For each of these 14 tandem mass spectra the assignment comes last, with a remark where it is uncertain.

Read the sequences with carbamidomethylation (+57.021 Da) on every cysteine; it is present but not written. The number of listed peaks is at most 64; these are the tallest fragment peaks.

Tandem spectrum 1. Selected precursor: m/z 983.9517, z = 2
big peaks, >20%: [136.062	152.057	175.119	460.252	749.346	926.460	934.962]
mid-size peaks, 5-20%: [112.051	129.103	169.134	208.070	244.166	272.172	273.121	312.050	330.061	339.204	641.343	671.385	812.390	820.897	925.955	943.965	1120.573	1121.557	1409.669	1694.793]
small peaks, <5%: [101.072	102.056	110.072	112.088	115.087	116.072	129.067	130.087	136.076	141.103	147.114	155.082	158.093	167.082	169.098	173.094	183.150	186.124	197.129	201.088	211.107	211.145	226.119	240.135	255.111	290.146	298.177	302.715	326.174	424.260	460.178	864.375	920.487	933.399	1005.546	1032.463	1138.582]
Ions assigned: 175.119 = y1 +R | 290.146 = y2 +D | 460.252 = y4 +GI | 749.346 = y7 +SSD | 864.375 = y8 +D | 326.174 = b3 +[+42.0106]-SVP | 158.093 = y1-NH3 | 273.121 = y2-NH3 | 933.399 = y9-H3PO4 | 1032.463 = y10-H3PO4 | 820.897 = y15-H3PO4++ | 211.107 = b2-H2O | 1005.546 = b9-H3PO4 | 1120.573 = b10-H3PO4 | 1409.669 = b13-H3PO4 | 1694.793 = b16-H3PO4 | 102.056 = a1 | 298.177 = a3 | 934.962 = precursor-H3PO4++ | 169.134 = int VP-CO | 183.150 = int PL-CO | 197.129 = int VP | 211.145 = int PL | 339.204 = int PLQ | 101.072 = imm. Q | 112.088 = imm. R-NH3
Best match: [+42.0106]-SVPLQNRVS[+79.9663]DSSDGIDR
Certainty: confident
Taxon: Neurospora crassa

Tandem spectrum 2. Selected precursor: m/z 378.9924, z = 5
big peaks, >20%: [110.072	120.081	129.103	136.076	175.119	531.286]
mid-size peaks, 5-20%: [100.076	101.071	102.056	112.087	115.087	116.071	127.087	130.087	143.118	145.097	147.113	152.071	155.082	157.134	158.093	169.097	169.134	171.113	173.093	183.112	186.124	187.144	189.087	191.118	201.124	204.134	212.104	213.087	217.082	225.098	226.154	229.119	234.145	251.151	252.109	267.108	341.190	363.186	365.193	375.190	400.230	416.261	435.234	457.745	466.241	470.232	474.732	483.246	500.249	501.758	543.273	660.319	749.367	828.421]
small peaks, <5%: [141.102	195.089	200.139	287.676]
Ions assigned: 147.113 = y1 +K | 234.145 = y2 +S | 500.249 = y4 +EH | 828.421 = y7 +EAK | 173.093 = b2 +AT | 129.103 = y1-H2O | 130.087 = y1-NH3 | 341.190 = y6-H2O++ | 470.232 = y8-H2O++ | 155.082 = b2-H2O | 145.097 = a2 | 102.056 = imm. E | 110.072 = imm. H
Best match: ATLHNPNVSEEAKEHSK
Certainty: fairly confident
Taxon: Neurospora crassa

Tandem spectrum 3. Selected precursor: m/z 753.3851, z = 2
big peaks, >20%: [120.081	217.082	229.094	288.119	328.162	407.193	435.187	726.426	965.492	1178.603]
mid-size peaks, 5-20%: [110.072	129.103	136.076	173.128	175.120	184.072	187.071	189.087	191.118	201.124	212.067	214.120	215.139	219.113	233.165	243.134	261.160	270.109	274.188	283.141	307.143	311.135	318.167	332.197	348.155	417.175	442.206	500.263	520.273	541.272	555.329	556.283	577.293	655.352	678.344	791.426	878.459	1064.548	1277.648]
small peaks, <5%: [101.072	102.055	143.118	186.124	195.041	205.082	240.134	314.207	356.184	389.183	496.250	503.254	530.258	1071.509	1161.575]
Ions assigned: 175.120 = y1 +R | 274.188 = y2 +V | 577.293 = y5 +SSE | 678.344 = y6 +T | 791.426 = y7 +L | 878.459 = y8 +S | 965.492 = y9 +S | 1064.548 = y10 +V | 1178.603 = y11 +N | 229.094 = b2 +NN | 328.162 = b3 +V | 442.206 = b4 +N | 541.272 = b5 +V | 1161.575 = y11-NH3 | 212.067 = b2-NH3 | 311.135 = b3-NH3 | 102.055 = imm. E
Best match: NNVNVSSLTSSEVR
Certainty: confident
Taxon: Neurospora crassa

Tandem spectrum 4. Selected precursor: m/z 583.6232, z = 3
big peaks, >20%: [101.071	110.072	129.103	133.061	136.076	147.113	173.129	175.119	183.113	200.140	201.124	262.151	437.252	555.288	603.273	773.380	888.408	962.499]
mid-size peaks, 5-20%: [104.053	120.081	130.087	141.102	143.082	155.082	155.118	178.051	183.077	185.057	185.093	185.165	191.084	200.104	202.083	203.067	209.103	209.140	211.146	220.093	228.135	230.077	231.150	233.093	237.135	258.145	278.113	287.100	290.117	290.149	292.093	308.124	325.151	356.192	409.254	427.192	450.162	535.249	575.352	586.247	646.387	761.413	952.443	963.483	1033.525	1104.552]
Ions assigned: 147.113 = y1 +K | 575.352 = y5 | 646.387 = y6 +A | 761.413 = y7 +D | 962.499 = y9 +SN | 1033.525 = y10 +A | 1104.552 = y11 +A | 228.135 = b2 +NL | 356.192 = b3 +Q | 129.103 = y1-H2O | 130.087 = y1-NH3 | 200.140 = a2 | 101.071 = imm. Q | 104.053 = imm. M
Best match: NLQASMAASNDATQAKK
Certainty: fairly confident
Taxon: Neurospora crassa

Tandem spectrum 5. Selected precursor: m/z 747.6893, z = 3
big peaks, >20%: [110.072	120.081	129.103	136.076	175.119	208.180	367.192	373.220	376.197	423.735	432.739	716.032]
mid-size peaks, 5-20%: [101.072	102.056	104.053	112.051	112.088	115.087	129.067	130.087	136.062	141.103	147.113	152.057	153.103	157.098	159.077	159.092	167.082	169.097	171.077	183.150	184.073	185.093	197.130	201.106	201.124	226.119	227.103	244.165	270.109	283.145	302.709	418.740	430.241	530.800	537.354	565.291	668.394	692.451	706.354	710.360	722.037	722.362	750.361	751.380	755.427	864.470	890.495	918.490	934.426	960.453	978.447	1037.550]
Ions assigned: 147.113 = y1 +K | 565.291 = b5 | 283.145 = b5++ | 751.380 = b7 +VS | 376.197 = b7++ | 864.470 = b8 +L | 432.739 = b8++ | 129.103 = y1-H2O | 130.087 = y1-NH3 | 750.361 = y8-H2O | 367.192 = b7-H2O++ | 423.735 = b8-H2O++ | 530.800 = b10-H3PO4++ | 104.053 = imm. M | 110.072 = imm. H | 112.088 = imm. R-NH3
Best match: SSRPHVSLLT[+79.9663]SPMSSTSGTTK
Certainty: tentative
Alternatives: SSRPHVSLLTS[+79.9663]PMSSTSGTTK (doubtful); SSRPHVSLLTSPMS[+79.9663]STSGTTK (doubtful)
Same sequence; the site is what is uncertain.

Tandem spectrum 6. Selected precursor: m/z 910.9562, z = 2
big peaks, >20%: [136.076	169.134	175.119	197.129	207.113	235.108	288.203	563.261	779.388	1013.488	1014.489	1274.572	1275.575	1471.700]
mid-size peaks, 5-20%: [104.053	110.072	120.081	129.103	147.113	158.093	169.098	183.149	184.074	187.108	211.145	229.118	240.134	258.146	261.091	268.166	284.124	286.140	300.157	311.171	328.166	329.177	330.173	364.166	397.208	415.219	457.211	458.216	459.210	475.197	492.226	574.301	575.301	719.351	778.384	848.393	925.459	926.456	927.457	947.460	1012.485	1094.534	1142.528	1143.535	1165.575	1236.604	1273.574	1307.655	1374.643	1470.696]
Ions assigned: 147.113 = y1 +K | 364.166 = y3 +GC | 492.226 = y4 +Q | 563.261 = y5 +A | 719.351 = y7 +GV | 848.393 = y8 +E | 947.460 = y9 +V | 1094.534 = y10 +F | 1165.575 = y11 +A | 1236.604 = y12 +A | 1307.655 = y13 +A | 229.118 = b2 +LD | 415.219 = b4 +VS | 129.103 = y1-H2O | 475.197 = y4-NH3 | 397.208 = b4-H2O | 120.081 = imm. F
Best match: LDVSVAAAFVEGVAQGCK
Certainty: fairly confident
Taxon: Neurospora crassa

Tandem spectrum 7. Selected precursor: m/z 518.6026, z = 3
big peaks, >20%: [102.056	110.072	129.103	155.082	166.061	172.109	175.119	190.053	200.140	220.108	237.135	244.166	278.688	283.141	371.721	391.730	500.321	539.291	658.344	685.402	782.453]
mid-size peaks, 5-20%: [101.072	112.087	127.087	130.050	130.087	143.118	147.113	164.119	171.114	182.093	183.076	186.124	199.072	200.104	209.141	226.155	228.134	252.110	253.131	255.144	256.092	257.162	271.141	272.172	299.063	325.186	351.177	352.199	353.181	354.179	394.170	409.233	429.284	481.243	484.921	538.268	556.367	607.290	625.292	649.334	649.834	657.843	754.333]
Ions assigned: 147.113 = y1 +K | 244.166 = y2 +P | 429.284 = y4 +GK | 500.321 = y5 +A | 685.402 = y7 +GQ | 782.453 = y8 +P | 391.730 = y8++ | 200.104 = b2 +QA | 271.141 = b3 +A | 129.103 = y1-H2O | 130.087 = y1-NH3 | 226.155 = y2-H2O | 182.093 = b2-H2O | 183.076 = b2-NH3 | 253.131 = b3-H2O | 352.199 = b4-H2O | 353.181 = b4-NH3 | 481.243 = b5-H2O | 538.268 = b6-H2O | 625.292 = b7-H2O | 754.333 = b8-H2O | 101.072 = a1 | 172.109 = a2 | 257.162 = int AGK | 283.141 = int PGQ | 354.179 = int PGQA | 102.056 = imm. E
Best match: QAAVEGSEPGQAGKPK
Certainty: confident
Taxon: Neurospora crassa

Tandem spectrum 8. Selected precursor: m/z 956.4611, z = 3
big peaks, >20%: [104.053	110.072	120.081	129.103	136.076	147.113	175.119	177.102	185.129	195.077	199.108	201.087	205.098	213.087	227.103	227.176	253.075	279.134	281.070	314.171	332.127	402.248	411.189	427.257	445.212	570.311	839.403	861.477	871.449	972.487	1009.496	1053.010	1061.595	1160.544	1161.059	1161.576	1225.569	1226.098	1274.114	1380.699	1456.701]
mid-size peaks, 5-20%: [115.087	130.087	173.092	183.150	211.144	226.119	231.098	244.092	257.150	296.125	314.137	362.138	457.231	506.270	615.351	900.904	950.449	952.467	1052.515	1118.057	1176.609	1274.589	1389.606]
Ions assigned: 147.113 = y1 +K | 861.477 = y7 | 1061.595 = y9 +SI | 1176.609 = y10 +D | 1380.699 = y12 +GF | 972.487 = y17++ | 231.098 = b2 +[+42.0106]-ST | 362.138 = b3 +M | 129.103 = y1-H2O | 130.087 = y1-NH3 | 213.087 = b2-H2O | 1274.114 = b24-H2O++ | 1274.589 = b24-NH3++ | 226.119 = int GPA | 506.270 = int PATVH | 104.053 = imm. M | 110.072 = imm. H | 120.081 = imm. F
Best match: [+42.0106]-STMGPATVHPETHVGFDSITSQIERK
Certainty: fairly confident
Taxon: Neurospora crassa

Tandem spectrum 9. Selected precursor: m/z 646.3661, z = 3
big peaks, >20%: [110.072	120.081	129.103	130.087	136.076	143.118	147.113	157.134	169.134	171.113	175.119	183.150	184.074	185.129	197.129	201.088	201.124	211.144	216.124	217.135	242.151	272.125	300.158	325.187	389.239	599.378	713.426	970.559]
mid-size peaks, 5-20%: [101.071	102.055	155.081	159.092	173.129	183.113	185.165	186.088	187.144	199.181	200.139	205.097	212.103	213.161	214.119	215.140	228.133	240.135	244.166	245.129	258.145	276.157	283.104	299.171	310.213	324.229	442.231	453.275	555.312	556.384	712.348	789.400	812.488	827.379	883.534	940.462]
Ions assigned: 147.113 = y1 +K | 276.157 = y2 +E | 389.239 = y3 +L | 599.378 = y5 +PI | 713.426 = y6 +N | 812.488 = y7 +V | 883.534 = y8 +A | 970.559 = y9 +S | 171.113 = b2 +GL | 242.151 = b3 +A | 442.231 = b5 +EA | 555.312 = b6 +L | 129.103 = y1-H2O | 130.087 = y1-NH3 | 258.145 = y2-H2O | 143.118 = a2 | 272.125 = int AEA | 299.171 = int LGQ | 324.229 = int PIL | 325.187 = int NPI | 453.275 = int PILE | 101.071 = imm. Q | 102.055 = imm. E
Best match: GLAEALGQNLSAVNPILEK
Certainty: fairly confident
Taxon: Neurospora crassa

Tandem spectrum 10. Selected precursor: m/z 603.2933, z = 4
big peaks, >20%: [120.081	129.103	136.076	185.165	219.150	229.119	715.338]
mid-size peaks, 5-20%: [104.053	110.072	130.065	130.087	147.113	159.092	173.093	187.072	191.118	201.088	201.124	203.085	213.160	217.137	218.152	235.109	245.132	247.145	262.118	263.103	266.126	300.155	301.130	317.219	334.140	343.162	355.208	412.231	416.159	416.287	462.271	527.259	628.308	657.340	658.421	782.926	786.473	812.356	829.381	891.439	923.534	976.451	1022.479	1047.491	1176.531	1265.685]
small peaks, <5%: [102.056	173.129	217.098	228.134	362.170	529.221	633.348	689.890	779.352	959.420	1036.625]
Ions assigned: 147.113 = y1 +K | 218.152 = y2 +A | 355.208 = y3 +H | 412.231 = y4 +G | 527.259 = y5 +D | 628.308 = y6 +T | 715.338 = y7 +S | 829.381 = y8 +N | 976.451 = y9 +F | 1047.491 = y10 +A | 1176.531 = y11 +E | 657.340 = b5 | 891.439 = b7 +YA | 1022.479 = b8 +M | 129.103 = y1-H2O | 130.087 = y1-NH3 | 201.124 = y2-NH3 | 812.356 = y8-NH3 | 959.420 = y9-NH3 | 173.093 = int EA-CO | 185.165 = int LV-CO | 201.088 = int EA | 203.085 = int AM | 213.160 = int LV | 217.137 = int ML-CO | 229.119 = int VE | 235.109 = int YA | 245.132 = int ML | 262.118 = int FN | 266.126 = int GHA | 300.155 = int VEA | 301.130 = int NW | 416.159 = int NWD | 102.056 = imm. E | 104.053 = imm. M | 110.072 = imm. H | 120.081 = imm. F | 136.076 = imm. Y | 159.092 = imm. W
Best match: IKNWDYAMLVEAFNSTDGHAK
Certainty: confident
Taxon: Neurospora crassa

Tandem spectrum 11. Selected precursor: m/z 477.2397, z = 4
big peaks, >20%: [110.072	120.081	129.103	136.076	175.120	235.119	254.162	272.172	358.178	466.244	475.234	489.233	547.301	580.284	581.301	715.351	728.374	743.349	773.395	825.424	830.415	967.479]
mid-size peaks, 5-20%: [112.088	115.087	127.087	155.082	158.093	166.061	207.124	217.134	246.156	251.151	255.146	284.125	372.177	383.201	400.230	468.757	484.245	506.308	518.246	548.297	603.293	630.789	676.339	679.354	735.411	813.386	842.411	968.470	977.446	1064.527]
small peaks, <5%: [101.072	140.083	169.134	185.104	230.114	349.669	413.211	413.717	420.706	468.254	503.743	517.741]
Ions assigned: 175.120 = y1 +R | 272.172 = y2 +P | 400.230 = y3 +Q | 547.301 = y4 +F | 676.339 = y5 +E | 773.395 = y6 +P | 830.415 = y7 +G | 967.479 = y8 +H | 484.245 = y8++ | 1064.527 = y9 +P | 679.354 = b6 | 842.411 = b7 +Y | 158.093 = y1-NH3 | 254.162 = y2-H2O | 255.146 = y2-NH3 | 383.201 = y3-NH3 | 813.386 = y7-NH3 | 475.234 = y8-H2O++ | 217.134 = b4-NH3++ | 169.134 = a2 | 127.087 = int GP-CO | 155.082 = int GP | 207.124 = int PH-CO | 235.119 = int PH | 284.125 = int GPE | 466.244 = int PRPD | 580.284 = int PRPDN | 743.349 = int PRPDNY | 101.072 = imm. Q | 110.072 = imm. H | 112.088 = imm. R-NH3 | 120.081 = imm. F | 136.076 = imm. Y
Best match: VPRPDNYPHGPEFQPR
Certainty: confident
Taxon: Neurospora crassa

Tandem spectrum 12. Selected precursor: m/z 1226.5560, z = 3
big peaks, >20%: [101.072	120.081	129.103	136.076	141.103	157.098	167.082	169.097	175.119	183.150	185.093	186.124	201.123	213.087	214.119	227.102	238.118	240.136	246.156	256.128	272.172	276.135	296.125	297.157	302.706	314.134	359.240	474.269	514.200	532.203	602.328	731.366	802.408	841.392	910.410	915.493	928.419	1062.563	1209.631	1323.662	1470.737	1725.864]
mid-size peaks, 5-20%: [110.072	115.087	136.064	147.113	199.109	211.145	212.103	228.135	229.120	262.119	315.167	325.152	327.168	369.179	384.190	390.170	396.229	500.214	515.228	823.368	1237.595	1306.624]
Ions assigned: 175.119 = y1 +R | 246.156 = y2 +A | 359.240 = y3 +L | 474.269 = y4 +D | 602.328 = y5 +Q | 731.366 = y6 +E | 802.408 = y7 +A | 915.493 = y8 +L | 1062.563 = y9 +F | 1209.631 = y10 +F | 1323.662 = y11 +N | 1470.737 = y12 +F | 1725.864 = y15 +PSA | 214.119 = b2 +NV | 315.167 = b3 +T | 297.157 = b3-H2O | 515.228 = b5-H3PO4 | 841.392 = b8-H3PO4 | 928.419 = b9-H3PO4 | 186.124 = a2 | 141.103 = int PA-CO | 157.098 = int SP-CO | 167.082 = int SP-H2O | 169.097 = int PA | 185.093 = int SP | 199.109 = int PT | 201.123 = int VT | 213.087 = int PD | 228.135 = int QV | 229.120 = int DL | 238.118 = int SPA-H2O | 256.128 = int SPA | 262.119 = int FN | 296.125 = int PDT-H2O | 314.134 = int PDT | 327.168 = int PTQ | 384.190 = int QSPA | 101.072 = imm. Q | 120.081 = imm. F
Best match: NVTMS[+79.9663]PTQSPAQVPDTMSPSAFNFFLAEQDLAR
Certainty: tentative
Alternatives: NVTMSPTQSPAQVPDTMS[+79.9663]PSAFNFFLAEQDLAR (doubtful); NVTMSPTQS[+79.9663]PAQVPDTMSPSAFNFFLAEQDLAR (doubtful)
Same sequence; the site is what is uncertain.
Taxon: Neurospora crassa

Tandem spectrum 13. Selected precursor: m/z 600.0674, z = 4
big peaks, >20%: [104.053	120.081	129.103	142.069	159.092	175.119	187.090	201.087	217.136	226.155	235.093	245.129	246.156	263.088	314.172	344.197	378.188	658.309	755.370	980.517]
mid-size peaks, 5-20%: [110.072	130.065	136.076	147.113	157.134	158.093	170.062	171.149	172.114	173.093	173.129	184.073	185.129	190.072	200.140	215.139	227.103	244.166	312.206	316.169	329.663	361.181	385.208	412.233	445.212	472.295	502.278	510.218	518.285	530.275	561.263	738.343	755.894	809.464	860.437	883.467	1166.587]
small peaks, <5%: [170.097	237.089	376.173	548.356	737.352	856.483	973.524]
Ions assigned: 175.119 = y1 +R | 246.156 = y2 +A | 361.181 = y3 +D | 561.263 = y5 +AE | 658.309 = y6 +P | 329.663 = y6++ | 755.370 = y7 +P | 378.188 = y7++ | 883.467 = y8 +K | 980.517 = y9 +P | 1166.587 = y10 +W | 263.088 = b2 +MM | 376.173 = b3 +I | 158.093 = y1-NH3 | 737.352 = y7-H2O | 738.343 = y7-NH3 | 235.093 = a2 | 157.134 = int IA-CO | 173.093 = int AE-CO | 185.129 = int IA | 200.140 = int AK | 201.087 = int AE | 226.155 = int KP | 245.129 = int PF | 314.172 = int IAE | 316.169 = int MIA | 344.197 = int PFV | 385.208 = int AELA | 412.233 = int WPK | 445.212 = int MIAE | 472.295 = int KPFV | 510.218 = int PPAED | 530.275 = int PFVW | 104.053 = imm. M | 120.081 = imm. F | 159.092 = imm. W
Best match: MMIAELAKPFVWPKPPAEDAR
Certainty: confident
Taxon: Neurospora crassa

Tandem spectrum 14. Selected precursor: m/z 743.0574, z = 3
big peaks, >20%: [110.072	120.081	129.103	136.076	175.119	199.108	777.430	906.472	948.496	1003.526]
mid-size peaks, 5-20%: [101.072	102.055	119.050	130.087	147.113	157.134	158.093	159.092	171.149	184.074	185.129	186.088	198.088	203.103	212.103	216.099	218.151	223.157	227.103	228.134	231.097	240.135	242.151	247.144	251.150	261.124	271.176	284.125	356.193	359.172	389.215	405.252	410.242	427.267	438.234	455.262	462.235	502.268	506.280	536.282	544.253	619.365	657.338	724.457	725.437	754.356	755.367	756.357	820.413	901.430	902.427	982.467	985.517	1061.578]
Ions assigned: 175.119 = y1 +R | 506.280 = y4 +MLS | 619.365 = y5 +L | 777.430 = y7 +GT | 389.215 = y7++ | 906.472 = y8 +E | 1003.526 = y9 +P | 502.268 = y9++ | 405.252 = b3 +KLY | 948.496 = b8 | 1061.578 = b9 +L | 158.093 = y1-NH3 | 985.517 = y9-H2O | 186.088 = int GQ | 199.108 = int PE-CO | 212.103 = int PN | 227.103 = int PE | 242.151 = int QL | 261.124 = int YP | 284.125 = int PEG | 359.172 = int PNF | 462.235 = int GQLY | 544.253 = int PNFGQ | 657.338 = int PNFGQL | 101.072 = imm. Q | 102.055 = imm. E | 120.081 = imm. F | 136.076 = imm. Y
Best match: KLYPNFGQLYPEGTLMLSR
Certainty: confident
Taxon: Neurospora crassa

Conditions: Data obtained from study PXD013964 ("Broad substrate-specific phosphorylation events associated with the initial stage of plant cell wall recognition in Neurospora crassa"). The sample was obtained from Neurospora crassa. Proteolysis: trypsin. Mass spectrometer: Q Exactive.